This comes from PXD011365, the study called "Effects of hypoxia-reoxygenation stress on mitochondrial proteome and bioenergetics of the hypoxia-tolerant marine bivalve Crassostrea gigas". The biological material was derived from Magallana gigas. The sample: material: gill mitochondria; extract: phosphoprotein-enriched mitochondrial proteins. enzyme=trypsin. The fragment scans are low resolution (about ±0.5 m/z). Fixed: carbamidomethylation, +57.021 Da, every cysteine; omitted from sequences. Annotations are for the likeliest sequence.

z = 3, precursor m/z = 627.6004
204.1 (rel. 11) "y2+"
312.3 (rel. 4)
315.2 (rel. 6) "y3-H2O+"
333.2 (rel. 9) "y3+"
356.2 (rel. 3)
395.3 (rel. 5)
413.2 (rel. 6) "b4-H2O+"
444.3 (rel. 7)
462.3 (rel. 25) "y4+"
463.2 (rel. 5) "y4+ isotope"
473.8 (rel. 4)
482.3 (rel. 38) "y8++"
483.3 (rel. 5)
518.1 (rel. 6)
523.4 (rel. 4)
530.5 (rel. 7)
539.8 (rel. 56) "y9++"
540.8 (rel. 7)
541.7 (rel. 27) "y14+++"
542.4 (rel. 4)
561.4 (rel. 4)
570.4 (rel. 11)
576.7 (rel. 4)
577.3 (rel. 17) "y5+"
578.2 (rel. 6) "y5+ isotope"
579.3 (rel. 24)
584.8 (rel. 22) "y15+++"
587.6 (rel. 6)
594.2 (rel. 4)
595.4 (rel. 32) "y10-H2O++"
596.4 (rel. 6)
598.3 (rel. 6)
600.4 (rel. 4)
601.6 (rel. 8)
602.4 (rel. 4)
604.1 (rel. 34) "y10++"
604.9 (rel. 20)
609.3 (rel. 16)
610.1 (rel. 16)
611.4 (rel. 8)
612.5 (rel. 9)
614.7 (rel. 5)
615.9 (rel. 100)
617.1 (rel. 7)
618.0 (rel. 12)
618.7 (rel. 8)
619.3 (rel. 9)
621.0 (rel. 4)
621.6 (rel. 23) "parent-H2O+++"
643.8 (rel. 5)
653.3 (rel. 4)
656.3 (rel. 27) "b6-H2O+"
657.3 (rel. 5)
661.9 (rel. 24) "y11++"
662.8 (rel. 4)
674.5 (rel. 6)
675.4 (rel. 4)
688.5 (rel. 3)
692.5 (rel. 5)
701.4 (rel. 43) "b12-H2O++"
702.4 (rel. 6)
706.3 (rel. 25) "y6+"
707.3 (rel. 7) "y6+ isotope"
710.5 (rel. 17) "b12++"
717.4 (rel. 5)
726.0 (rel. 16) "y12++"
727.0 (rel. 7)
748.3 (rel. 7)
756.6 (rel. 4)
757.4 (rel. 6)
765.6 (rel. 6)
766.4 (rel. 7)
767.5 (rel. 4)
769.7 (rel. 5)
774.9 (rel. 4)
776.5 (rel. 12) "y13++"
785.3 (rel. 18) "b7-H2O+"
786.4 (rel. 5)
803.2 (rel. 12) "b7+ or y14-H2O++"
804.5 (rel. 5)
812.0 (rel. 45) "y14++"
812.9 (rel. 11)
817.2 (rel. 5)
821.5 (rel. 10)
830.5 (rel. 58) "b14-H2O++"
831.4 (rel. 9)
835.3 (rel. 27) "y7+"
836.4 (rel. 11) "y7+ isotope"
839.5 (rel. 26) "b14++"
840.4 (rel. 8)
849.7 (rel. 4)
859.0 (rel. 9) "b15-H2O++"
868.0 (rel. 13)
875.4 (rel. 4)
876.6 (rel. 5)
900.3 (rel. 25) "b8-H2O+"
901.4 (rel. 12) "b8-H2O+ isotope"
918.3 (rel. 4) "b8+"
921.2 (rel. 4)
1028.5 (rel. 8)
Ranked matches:
* EEATKDEDKEEDEEGK (confident, 99%)
Molecular formula: C74H117N19O38
Intensity explained: 58%
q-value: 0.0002
Precursor neutral mass: 1879.779 Da
Order taken from the database: G15-K16